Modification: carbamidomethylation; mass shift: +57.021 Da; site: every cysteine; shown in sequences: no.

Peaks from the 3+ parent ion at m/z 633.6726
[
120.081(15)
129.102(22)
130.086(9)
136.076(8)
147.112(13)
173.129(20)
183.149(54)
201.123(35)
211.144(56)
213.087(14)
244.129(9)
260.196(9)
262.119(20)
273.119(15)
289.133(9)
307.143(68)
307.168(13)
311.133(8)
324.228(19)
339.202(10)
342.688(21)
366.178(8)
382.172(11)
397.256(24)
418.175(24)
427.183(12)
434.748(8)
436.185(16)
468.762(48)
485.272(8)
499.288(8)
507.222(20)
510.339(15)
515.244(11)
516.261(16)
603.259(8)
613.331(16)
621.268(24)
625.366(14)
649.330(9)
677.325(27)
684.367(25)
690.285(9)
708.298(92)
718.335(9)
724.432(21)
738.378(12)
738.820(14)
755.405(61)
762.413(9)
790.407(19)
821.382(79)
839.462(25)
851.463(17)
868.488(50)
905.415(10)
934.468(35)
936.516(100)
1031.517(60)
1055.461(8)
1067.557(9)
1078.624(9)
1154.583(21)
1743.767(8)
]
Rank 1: DKLQQAALPLLSNAECK (confidence 0.99)
Modifications: only the fixed ones; Calculated mass: 1897.9931 Da; Precursor mass error: +1.5 ppm; Bond coverage: 14 of 16; Precursor neutral mass: 1897.996 Da; Stretches of unproven order: D1-K2, L3-Q4
Peak annotations:
- y1-H2O, 129.102
- y1-NH3, 130.086
- y1, 147.112
- internal LS-CO, 173.129
- internal LP-CO, 183.149
- internal LS, 201.123
- internal LP, 211.144
- b2, 244.129
- internal SNA, 273.119
- y2-H2O, 289.133
- y2, 307.143
- b5^2, 307.168
- y5^2, 311.133
- internal LPL, 324.228
- b3-H2O, 339.202
- b6^2, 342.688
- y3-H2O, 418.175
- b8^2, 434.748
- y3, 436.185
- b4, 485.272
- y4, 507.222
- y9^2, 516.261
- y5-H2O, 603.259
- b5, 613.331
- y5, 621.268
- b6, 684.367
- y6-H2O, 690.285
- y6, 708.298
- b7-NH3, 738.378
- b7, 755.405
- y7, 821.382
- b8-NH3, 851.463
- b8, 868.488
- y8, 934.468
- y9, 1031.517
- b10, 1078.624

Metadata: This sample is of Homo sapiens origin. The sample: clinical group: histologically normal; time: adult; material: pancreas; extract: basic reversed-phase peptide fractionation; method: basic reversed-phase fractionation, LTQ Orbitrap Elite; fraction: 16. For these spectra the fragmentation method was HCD.